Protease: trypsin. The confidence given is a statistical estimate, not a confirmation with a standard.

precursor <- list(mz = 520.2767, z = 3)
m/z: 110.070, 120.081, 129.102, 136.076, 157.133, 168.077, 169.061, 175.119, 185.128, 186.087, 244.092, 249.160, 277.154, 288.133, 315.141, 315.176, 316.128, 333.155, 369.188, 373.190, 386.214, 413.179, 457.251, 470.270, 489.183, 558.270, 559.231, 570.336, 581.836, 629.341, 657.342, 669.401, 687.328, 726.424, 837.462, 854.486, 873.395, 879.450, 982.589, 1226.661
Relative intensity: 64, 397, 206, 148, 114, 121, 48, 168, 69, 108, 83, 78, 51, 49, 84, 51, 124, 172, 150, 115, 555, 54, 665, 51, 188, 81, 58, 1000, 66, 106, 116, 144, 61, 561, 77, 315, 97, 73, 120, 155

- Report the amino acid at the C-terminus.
  Arginine (R).

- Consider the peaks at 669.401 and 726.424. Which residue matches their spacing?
  Spacing 57.023 -> glycine (G), residue mass 57.021.

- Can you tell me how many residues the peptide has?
  14 residues long.

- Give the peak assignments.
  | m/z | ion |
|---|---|
| 120.081 | immonium F |
| 157.133 | IA-CO internal |
| 168.077 | b(2)-H2O |
| 169.061 | b(2)-NH3 |
| 175.119 | y(1) |
| 185.128 | IA internal |
| 186.087 | b(2) |
| 316.128 | b(3)-NH3 |
| 333.155 | b(3) |
| 369.188 | y(3)-NH3 |
| 373.190 | PM[+15.9949]K internal |
| 386.214 | y(3) |
| 413.179 | b(4)-NH3 |
| 457.251 | y(4) |
| 558.270 | PM[+15.9949]KQG internal |
| 559.231 | b(5)-H2O |
| 570.336 | y(5) |
| 657.342 | PM[+15.9949]KQGV internal |
| 669.401 | y(6) |
| 687.328 | b(6)-H2O |
| 726.424 | y(7) |
| 837.462 | y(8)-NH3 |
| 854.486 | y(8) |
| 873.395 | b(8)-NH3 |
| 1226.661 | y(11) |

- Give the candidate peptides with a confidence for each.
  1. QGFPM[+15.9949]KQGVIAPNR | 0.99

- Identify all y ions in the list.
  y1, y3, y4, y5, y6, y7, y8 and y11.